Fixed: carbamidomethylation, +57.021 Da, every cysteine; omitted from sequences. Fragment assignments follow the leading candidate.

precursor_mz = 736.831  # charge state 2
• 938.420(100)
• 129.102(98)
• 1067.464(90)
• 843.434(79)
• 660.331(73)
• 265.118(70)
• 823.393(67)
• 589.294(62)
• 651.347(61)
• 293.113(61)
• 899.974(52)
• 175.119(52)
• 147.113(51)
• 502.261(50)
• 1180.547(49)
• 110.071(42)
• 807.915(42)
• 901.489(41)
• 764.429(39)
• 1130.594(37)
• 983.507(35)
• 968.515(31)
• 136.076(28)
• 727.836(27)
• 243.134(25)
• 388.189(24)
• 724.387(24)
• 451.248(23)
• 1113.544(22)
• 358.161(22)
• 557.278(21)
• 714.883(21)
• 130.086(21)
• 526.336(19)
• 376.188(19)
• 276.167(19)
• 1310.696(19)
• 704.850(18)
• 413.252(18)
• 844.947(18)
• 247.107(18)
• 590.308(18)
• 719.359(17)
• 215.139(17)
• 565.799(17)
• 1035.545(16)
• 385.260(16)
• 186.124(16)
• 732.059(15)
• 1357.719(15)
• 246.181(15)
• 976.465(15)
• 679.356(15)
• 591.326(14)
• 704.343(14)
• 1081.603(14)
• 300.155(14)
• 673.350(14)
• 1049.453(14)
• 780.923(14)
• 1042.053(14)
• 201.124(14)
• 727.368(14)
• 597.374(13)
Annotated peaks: 175.119 [y1 +R] | 276.167 [y2 +T] | 502.261 [y4 +PE] | 589.294 [y5 +S] | 660.331 [y6 +A] | 823.393 [y7 +Y] | 938.420 [y8 +D] | 1067.464 [y9 +E] | 1180.547 [y10 +L] | 293.113 [b2 +EY] | 1049.453 [y9-H2O] | 388.189 [b3-H2O] | 265.118 [a2] | 358.161 [internal LED] | 136.076 [imm(Y)]
Peptide: EYLEDYASPETR
Reliability: high
Other contenders: -
Modifications: none; Calculated monoisotopic mass: 1471.6467 Da; Matched intensity: 38%; Bonds covered: 9 of 11; Order taken from the database: E1-Y2, P9-E10
Probable co-eluting peptide: KANVIAGEAGGITQHIGAYNVK, 3+, precursor 737.73. Ions: 147.113 [y1] | 246.181 [y2] | 413.252 [b4] | 526.336 [b5] | 597.374 [b6] | 651.347 [y6] | 764.429 [y7] | 901.489 [y8] | 968.515 [b11] | 1081.603 [b12] | 1130.594 [y10] | 1357.719 [y13]

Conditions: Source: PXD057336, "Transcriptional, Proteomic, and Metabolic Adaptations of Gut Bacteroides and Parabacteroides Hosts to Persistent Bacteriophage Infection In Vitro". Peptides were generated by digestion with trypsin. Acquisition: HCD on Orbitrap Exploris 480.